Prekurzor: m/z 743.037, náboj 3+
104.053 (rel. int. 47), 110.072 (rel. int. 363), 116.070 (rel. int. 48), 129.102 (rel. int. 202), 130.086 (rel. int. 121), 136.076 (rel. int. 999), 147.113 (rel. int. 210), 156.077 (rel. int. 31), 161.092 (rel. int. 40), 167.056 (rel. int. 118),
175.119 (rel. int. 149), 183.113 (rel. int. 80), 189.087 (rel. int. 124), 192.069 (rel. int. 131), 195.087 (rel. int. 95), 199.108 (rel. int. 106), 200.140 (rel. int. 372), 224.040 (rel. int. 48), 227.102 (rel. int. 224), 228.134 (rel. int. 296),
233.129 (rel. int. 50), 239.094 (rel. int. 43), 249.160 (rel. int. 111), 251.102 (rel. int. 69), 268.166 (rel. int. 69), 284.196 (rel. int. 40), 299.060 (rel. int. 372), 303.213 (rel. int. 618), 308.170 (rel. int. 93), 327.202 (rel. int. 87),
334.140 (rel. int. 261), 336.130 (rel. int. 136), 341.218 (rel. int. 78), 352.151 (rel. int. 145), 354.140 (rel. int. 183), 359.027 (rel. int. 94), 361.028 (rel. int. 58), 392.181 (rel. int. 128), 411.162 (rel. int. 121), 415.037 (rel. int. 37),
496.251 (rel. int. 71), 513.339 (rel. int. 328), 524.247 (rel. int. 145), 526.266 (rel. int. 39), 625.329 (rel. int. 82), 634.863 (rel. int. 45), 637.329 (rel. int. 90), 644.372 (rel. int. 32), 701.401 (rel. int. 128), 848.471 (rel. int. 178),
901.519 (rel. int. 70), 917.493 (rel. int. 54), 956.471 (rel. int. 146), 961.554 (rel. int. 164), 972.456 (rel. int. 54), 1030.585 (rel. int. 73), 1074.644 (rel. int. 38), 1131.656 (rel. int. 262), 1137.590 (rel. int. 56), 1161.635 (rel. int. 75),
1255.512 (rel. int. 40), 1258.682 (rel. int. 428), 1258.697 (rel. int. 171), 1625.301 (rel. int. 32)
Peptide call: DEAVDGRSEHGLLFGMPIGVK
Confidence: 0.90
Formula: C97H155N27O31S; Calculated mass: 2226.1103 Da; Peptide ends: one end was not made by the enzyme; Order taken from the database: D1-E9, G15-M16, P17-V20
Marked peaks: 147.113 -> y_1, 513.339 -> y_5, 701.401 -> y_7, 848.471 -> y_8, 961.554 -> y_9, 1074.644 -> y_10, 1131.656 -> y_11, 634.863 -> y_12^2+, 129.102 -> y_1-18, 130.086 -> y_1-17, 268.166 -> internal PIG, 284.196 -> internal GLL, 308.170 -> internal HGL, 336.130 -> internal SEH-18, 354.140 -> internal SEH, 411.162 -> internal SEHG, 104.053 -> M immonium, 110.072 -> H immonium

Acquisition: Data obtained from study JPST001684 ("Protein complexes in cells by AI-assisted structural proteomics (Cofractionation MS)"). Origin (species): Bacillus subtilis subsp. subtilis str. 168. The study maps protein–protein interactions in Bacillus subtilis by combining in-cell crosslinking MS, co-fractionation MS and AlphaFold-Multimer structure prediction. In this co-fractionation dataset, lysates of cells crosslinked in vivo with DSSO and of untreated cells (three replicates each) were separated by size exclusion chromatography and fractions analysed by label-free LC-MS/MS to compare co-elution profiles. Sample details: strain: 168. The proteins underwent trypsin digestion. Measurements were performed with Q Exactive as the instrument.